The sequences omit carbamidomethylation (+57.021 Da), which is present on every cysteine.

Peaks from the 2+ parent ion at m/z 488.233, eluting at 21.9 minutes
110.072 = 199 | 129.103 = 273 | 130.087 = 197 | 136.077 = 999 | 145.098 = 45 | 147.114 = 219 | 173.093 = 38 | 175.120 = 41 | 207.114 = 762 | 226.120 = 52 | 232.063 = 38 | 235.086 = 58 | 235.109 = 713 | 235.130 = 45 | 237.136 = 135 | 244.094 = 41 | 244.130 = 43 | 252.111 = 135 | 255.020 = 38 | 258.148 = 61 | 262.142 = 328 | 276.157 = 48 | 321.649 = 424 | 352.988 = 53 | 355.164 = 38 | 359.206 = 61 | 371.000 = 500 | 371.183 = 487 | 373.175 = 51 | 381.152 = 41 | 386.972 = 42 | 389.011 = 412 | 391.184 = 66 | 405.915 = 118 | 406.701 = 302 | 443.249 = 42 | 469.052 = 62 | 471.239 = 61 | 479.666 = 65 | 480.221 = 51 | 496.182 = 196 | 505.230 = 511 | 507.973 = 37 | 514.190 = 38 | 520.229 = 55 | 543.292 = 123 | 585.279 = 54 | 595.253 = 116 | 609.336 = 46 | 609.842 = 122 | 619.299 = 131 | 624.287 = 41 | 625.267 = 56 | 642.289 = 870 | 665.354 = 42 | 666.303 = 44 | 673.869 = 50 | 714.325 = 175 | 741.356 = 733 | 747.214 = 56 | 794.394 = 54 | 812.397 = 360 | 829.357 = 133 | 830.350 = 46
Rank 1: YAVHNEDK
Certainty: 99%
From protein: POTE ankyrin domain family member C (POTEC, B2RU33)
Location: 245-252
Neutral mass: 974.451 Da
Order not fixed by the main ion series: none
Interpreted peaks:
136.077	immonium Y
642.289	y5
207.114	a2
741.356	y6
235.109	b2
505.230	y4
371.183	y6^2
321.649	y5^2
812.397	y7
262.142	y2
406.701	y7^2
129.103	y1-18
147.114	y1
110.072	immonium H
130.087	y1-17
496.182	int HNED
714.325	b6
237.136	int VH
252.111	int HN
829.357	b7
391.184	y3
471.239	b4
625.267	y5-17
585.279	b5
794.394	y7-18
373.175	y3-18
480.221	int VHNE
244.130	y2-18
244.094	int NE
381.152	int HNE

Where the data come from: The biological source of the sample is Homo sapiens. Fragmentation = HCD.